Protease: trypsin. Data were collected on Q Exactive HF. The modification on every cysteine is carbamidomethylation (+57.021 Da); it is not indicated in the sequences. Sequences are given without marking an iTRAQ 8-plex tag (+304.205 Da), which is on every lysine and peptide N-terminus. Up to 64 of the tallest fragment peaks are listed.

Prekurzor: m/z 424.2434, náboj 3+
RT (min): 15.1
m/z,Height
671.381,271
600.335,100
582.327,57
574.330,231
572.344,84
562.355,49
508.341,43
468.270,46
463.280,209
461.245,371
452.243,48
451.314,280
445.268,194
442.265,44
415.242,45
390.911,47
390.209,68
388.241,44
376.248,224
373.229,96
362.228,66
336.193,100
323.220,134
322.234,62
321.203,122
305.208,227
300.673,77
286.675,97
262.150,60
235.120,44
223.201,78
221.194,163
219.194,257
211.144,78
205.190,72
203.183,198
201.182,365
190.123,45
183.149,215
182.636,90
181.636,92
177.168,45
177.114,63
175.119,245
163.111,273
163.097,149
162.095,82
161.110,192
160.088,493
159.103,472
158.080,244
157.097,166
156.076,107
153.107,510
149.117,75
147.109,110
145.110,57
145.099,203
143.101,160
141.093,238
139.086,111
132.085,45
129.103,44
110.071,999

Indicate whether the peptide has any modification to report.
No modification to report.

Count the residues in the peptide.
A total of 10 residues.

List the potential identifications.
ASHPLAAGSR
How sure: 0.99

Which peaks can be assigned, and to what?
y1 (175.119) | y2 (262.150) | y3++ (160.088) | y4 (390.209) | y5 (461.245) | y6 (574.330) | y7 (671.381) | y7++ (336.193) | b1 (376.248) | b2 (463.280) | b3 (600.335) | b3++ (300.673) | b2-H2O (445.268) | b3-H2O (582.327) | a3 (572.344) | imm. H (110.071)

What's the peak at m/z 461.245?
m/z 461.245, ion y5, the last 5 residues (AAGSR), charge 1+.

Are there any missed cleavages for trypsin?
None present.

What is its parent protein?
Fibronectin type-III domain-containing protein (C7M84_014462, A0A3R7PIA7), residues 714 to 723.